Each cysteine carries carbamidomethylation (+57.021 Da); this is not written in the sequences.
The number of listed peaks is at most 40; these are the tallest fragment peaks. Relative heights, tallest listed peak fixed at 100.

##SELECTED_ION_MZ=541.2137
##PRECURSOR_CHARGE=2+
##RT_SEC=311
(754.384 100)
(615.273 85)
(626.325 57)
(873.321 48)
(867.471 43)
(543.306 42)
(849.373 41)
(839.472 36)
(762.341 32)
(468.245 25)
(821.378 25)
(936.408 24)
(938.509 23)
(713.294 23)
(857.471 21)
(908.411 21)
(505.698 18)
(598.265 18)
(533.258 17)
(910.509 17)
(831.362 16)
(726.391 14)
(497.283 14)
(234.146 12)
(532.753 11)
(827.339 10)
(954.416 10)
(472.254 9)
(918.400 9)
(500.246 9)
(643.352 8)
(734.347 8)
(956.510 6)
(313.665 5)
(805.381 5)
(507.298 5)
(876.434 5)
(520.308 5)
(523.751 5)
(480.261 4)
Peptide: AHCDYMER (90%)
Formula: C43H64N14O15S2 | Mass error: +1.1 ppm | Matched intensity: 12% | Bond coverage: 4 of 7 | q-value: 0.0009 | Neutral mass: 1080.413 Da | Order not shown by the fragments: Y5-R8
Matched peaks: y7²⁺ = 505.70; y4 = 598.27; y5 = 713.29; y6 = 873.32

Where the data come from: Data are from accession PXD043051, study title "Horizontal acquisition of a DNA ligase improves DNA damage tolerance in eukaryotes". Species: Adineta vaga. Experimental condition: material: whole animal soluble protein extract. Protein digestion was performed with trypsin. Acquisition instrument: timsTOF Pro.